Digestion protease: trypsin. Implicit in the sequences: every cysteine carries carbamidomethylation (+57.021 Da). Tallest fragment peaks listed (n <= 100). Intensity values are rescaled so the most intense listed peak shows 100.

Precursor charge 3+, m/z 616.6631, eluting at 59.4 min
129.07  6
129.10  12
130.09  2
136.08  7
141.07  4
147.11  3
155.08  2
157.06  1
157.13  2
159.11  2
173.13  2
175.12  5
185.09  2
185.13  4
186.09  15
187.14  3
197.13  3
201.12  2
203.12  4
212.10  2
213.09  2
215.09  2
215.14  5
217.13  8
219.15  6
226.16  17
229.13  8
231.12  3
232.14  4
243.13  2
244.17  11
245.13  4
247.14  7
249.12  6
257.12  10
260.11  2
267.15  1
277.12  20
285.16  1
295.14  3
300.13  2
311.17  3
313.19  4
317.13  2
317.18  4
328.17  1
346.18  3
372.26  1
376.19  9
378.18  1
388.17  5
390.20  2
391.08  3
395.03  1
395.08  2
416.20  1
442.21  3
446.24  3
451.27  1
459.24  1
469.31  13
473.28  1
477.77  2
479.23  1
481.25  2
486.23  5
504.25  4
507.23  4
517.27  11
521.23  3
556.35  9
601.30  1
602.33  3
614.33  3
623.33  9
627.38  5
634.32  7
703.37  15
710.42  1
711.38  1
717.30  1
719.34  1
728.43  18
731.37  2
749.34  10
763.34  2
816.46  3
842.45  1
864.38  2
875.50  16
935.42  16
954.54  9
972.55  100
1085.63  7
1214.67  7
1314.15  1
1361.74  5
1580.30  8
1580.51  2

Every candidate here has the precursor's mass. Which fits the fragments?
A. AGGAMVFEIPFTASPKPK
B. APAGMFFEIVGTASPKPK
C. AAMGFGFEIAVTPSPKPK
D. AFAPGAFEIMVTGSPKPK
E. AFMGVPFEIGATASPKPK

Which one? A, AGGAMVFEIPFTASPKPK. b and y ions matched to peaks: 17 for A, 7 for B, 5 for C, 5 for D and 7 for E.

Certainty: firm
Matched peaks:
b2+: 129.07
y1-H2O+: 129.10
y1-NH3+: 130.09
y1+: 147.11
internal-SP: 185.09
b3+: 186.09
internal-MV-CO: 203.12
internal-EI-CO: 215.14
internal-PF-CO: 217.13
internal-VF-CO: 219.15
y2-H2O+: 226.16
a4+: 229.13
internal-MV: 231.12
internal-EI: 243.13
y2+: 244.17
internal-PF: 245.13
internal-VF: 247.14
internal-FT: 249.12
b4+: 257.12
internal-GAM: 260.11
internal-FE: 277.12
internal-SPK: 313.19
internal-GGAM: 317.13
internal-PFT-H2O: 328.17
internal-PFT: 346.18
y3+: 372.26
internal-VFE: 376.19
internal-MVF: 378.18
b5+: 388.17
internal-FEI: 390.20
y4+: 469.31
y9-H2O++: 477.77
internal-PFTAS: 504.25
internal-MVFE: 507.23
y5+: 556.35
internal-PFTASP: 601.30
y6+: 627.38
y7-H2O+: 710.42
y7+: 728.43
b8+: 763.34
y8+: 875.50
y9-H2O+: 954.54
y9+: 972.55
y10+: 1085.63
y11+: 1214.67
y12+: 1361.74